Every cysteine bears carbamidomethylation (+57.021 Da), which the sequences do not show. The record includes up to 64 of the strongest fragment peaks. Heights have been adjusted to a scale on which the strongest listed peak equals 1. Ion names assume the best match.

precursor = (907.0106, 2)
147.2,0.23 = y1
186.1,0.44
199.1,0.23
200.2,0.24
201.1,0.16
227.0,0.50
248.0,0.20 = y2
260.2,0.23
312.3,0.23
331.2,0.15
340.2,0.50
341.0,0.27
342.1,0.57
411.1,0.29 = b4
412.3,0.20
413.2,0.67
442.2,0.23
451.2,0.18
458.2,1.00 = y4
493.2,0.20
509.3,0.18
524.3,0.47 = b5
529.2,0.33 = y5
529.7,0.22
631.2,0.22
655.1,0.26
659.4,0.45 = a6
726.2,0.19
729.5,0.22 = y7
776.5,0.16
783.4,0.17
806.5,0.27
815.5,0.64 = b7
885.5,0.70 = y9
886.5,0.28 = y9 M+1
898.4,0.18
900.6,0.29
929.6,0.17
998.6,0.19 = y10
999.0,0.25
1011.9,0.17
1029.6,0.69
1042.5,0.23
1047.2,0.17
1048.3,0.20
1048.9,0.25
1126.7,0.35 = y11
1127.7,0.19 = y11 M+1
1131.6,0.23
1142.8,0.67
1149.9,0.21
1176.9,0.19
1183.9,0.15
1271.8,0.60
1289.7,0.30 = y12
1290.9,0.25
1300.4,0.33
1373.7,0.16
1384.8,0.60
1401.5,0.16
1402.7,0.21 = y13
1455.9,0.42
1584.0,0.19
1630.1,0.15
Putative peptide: [Delta:H(2)C(2)]-ASPELYQIGVTVAPITK
Conf.: 80%

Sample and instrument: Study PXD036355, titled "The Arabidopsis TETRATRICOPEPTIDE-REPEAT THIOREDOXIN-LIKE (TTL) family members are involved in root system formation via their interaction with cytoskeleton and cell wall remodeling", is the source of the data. The specimen is from Arabidopsis thaliana. Digestion of the proteins employed trypsin. The instrument in this experiment was Orbitrap Fusion. Fragment tolerance: 0.5 m/z.